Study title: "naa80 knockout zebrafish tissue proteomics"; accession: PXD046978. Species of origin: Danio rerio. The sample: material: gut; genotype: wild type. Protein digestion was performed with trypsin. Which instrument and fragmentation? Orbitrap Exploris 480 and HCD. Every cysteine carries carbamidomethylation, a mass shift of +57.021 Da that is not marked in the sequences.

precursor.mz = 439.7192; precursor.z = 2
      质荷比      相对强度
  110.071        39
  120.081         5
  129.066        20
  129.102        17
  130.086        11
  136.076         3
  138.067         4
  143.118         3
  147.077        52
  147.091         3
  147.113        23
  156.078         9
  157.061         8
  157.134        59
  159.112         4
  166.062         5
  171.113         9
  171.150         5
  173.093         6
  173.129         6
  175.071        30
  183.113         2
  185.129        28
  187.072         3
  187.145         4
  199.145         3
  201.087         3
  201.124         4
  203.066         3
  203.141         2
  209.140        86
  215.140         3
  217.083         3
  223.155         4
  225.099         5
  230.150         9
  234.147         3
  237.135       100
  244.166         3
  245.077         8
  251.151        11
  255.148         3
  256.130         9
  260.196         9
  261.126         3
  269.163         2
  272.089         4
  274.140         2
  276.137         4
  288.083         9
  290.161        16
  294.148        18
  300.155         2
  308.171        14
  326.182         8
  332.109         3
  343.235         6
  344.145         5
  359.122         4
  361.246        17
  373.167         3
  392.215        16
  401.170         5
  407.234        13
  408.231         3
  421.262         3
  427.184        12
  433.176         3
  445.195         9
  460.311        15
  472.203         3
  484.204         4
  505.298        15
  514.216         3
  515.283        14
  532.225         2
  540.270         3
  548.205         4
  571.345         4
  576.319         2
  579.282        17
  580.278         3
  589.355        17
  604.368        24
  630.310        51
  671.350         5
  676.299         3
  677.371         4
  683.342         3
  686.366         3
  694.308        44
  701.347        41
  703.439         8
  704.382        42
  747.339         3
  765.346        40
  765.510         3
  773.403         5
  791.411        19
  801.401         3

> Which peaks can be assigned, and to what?
129.102 → y1-H2O
130.086 → y1-NH3
147.113 → y1
157.134 → a2
185.129 → b2
230.150 → y2-CH4SO
276.137 → y2-H2O
288.083 → internal DGD
294.148 → y2
300.155 → b3
343.235 → y3-CH4SO
359.122 → internal ADGD
401.170 → internal DGDL
407.234 → y3
433.176 → internal GDLM[Oxidation]
472.203 → b5
515.283 → y5-CH4SO
579.282 → y5
630.310 → y6-CH4SO
676.299 → y6-H2O
694.308 → y6
701.347 → y7-CH4SO
747.339 → y7-H2O
765.346 → y7

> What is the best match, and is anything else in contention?
- LADGDLM[Oxidation]K | 0.99

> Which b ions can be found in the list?
b2, b3 and b5.